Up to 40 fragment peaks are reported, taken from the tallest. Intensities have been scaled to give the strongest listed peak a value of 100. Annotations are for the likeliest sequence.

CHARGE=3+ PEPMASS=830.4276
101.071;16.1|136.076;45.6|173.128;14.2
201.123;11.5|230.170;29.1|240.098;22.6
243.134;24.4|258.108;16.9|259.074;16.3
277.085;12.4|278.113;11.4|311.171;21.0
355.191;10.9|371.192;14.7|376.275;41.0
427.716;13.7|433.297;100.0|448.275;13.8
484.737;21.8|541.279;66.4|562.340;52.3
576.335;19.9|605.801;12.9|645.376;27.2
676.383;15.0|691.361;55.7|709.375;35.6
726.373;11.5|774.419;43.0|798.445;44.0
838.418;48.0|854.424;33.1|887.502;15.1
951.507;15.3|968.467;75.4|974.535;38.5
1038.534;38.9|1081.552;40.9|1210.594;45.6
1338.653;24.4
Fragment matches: 433.297 -> y2; 968.467 -> b6; 691.361 -> b4; 562.340 -> y3; 838.418 -> y5; 1210.594 -> b8; 136.076 -> immonium Y; 774.419 -> y5-CH4SO; 376.275 -> y1; 1081.552 -> b7; 1038.534 -> y7; 974.535 -> y7-CH4SO; 709.375 -> y4; 854.424 -> b5; 230.170 -> whole tag; 645.376 -> y4-CH4SO; 1338.653 -> b9; 243.134 -> internal LE; 240.098 -> internal EQ-H2O; 576.335 -> b3; 258.108 -> internal EQ; 259.074 -> internal EM(ox)-H2O; 101.071 -> immonium Q; 951.507 -> y6; 887.502 -> y6-CH4SO; 371.192 -> internal LEQ; 173.128 -> internal IS-CO; 448.275 -> b2; 277.085 -> internal EM(ox); 201.123 -> internal IS; 278.113 -> internal YN; 355.191 -> y4²⁺
Ranked matches:
1) (tmt)-FAQDYNLEQISIEM(ox)EGK(tmt) | 99%
PTMs: a TMT 6/10/11-plex tag on the N-terminus, oxidation on M14 and a TMT 6/10/11-plex tag on K17; Formula: C104[13C]8H175N23[15N]2O36S; Theoretical neutral mass: 2488.2561 Da; Share of listed intensity explained: 83%; Backbone bonds with an ion: 15 of 16; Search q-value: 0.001; Source protein: ABC transporter substrate-binding protein (E8L03_20295, A0ABX6NM38); Measured neutral mass: 2488.261 Da; Residues whose order the peaks leave open: F1-A2

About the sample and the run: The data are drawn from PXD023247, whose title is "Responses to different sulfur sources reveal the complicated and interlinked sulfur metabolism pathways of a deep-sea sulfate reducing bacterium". Organism(s): Oceanidesulfovibrio marinus. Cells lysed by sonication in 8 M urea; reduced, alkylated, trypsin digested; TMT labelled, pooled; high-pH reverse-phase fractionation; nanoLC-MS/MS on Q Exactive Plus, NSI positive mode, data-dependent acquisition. The sample: run type: fraction series; strain: CS1; material: cells. Peptides were produced with trypsin as the protease. Fragmentation was carried out by HCD, with Q Exactive Plus as the instrument.